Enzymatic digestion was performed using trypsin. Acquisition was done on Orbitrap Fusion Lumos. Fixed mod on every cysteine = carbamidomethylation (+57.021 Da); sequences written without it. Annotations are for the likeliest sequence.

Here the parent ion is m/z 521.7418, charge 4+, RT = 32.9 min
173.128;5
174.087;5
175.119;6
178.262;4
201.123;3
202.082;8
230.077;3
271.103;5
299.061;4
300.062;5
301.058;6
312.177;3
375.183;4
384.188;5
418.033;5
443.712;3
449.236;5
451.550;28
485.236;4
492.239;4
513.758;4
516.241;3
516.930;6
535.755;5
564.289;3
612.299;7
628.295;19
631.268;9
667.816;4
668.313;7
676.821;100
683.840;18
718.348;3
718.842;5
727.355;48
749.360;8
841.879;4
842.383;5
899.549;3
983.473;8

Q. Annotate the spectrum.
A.
| m/z | ion |
|---|---|
| 175.12 | y1 +R |
| 312.18 | y2 +H |
| 449.24 | y3 +H |
| 612.30 | y4 +Y |
| 749.36 | y5 +H |
| 375.18 | y5++ |
| 443.71 | y6++ +H |
| 983.47 | y7 +P |
| 492.24 | y7++ |
| 535.76 | y8++ +S |
| 628.30 | y10++ +GQ |
| 676.82 | y11++ +P |
| 451.55 | y11+++ |
| 485.24 | y12+++ +T |
| 841.88 | y14++ +ND |
| 202.08 | b2 +NS |
| 516.24 | b5 +SLN |
| 631.27 | b6 +D |
| 667.82 | y11-H2O++ |
| 668.31 | y11-NH3++ |
| 271.10 | b3-H2O |
| 384.19 | b4-H2O |
| 174.09 | a2 |
| 173.13 | internal SL-CO |
| 201.12 | internal SL |
| 230.08 | internal ND |
| 842.38 | y14++ M+1 |

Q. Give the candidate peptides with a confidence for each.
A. NSSLNDTPGQSPHHYHHR [99%]

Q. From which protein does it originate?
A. Nitrogen permease regulator 3 (NPR3, P38742), residues 325 to 342.

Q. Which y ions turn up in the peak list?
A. y1, y2, y3, y4, y5, y6, y7, y8, y10, y11, y12 and y14.